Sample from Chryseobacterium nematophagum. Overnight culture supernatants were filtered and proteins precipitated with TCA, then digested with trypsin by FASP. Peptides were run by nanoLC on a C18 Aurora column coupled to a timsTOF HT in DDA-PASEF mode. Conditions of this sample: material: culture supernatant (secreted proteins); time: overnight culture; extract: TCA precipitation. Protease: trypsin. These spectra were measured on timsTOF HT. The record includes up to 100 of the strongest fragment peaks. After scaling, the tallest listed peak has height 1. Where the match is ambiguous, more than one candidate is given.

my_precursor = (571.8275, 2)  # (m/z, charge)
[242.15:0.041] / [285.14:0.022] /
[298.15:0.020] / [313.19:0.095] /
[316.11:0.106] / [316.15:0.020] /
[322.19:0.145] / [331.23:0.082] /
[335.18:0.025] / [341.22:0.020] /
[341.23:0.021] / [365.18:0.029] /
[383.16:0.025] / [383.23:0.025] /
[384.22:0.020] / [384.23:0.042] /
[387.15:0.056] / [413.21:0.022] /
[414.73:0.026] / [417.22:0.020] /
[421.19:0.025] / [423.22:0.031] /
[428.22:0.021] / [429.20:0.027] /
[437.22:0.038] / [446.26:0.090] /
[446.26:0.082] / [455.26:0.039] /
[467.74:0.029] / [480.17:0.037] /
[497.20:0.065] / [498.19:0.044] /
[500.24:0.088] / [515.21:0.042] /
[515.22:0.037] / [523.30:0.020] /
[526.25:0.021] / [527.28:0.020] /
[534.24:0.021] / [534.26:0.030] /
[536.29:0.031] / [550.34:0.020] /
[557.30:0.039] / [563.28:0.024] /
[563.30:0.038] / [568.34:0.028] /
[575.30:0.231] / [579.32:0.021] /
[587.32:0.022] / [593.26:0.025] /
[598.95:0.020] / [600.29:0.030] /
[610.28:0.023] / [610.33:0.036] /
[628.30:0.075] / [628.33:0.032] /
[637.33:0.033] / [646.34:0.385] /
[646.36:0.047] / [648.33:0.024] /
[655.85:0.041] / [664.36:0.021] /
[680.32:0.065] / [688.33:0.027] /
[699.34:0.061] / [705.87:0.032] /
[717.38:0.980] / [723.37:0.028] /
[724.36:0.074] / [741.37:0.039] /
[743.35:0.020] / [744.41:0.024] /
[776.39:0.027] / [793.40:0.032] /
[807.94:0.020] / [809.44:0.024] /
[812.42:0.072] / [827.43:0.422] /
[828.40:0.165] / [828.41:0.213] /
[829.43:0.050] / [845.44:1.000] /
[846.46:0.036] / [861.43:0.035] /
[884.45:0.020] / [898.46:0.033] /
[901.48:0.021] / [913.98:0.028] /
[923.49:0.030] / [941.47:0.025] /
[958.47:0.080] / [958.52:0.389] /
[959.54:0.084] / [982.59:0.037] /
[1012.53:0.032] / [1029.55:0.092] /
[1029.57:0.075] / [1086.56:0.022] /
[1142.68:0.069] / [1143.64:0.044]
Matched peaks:
IQ internal: 242.15
AIQ internal: 313.19
AED internal: 316.11
y3: 331.23
AIQA internal: 384.23
AAED internal: 387.15
y8^2+: 423.22
AEDL internal: 429.20
y4: 446.26
b6-H2O: 550.34
y5-H2O: 557.30
b6: 568.34
y5: 575.30
y6-H2O: 628.33
y6: 646.34
y7: 717.38
b8: 812.42
y8-H2O: 827.43
y8-NH3: 828.41
y8: 845.44
y9: 958.52
y10-NH3: 1012.53
y10: 1029.55
Plausible peptides: {"LAIQAAEDLAK": "99%"}
PTMs: none
Molecular formula: C50H87N13O17
Explained intensity: 60%
Backbone bonds with an ion: 8 of 10
Protein match: Pyruvate dehydrogenase complex E1 component subunit beta (D1631_06545, A0A3M7THD6)
Organism: Chryseobacterium nematophagum
Order taken from the database: L9-K11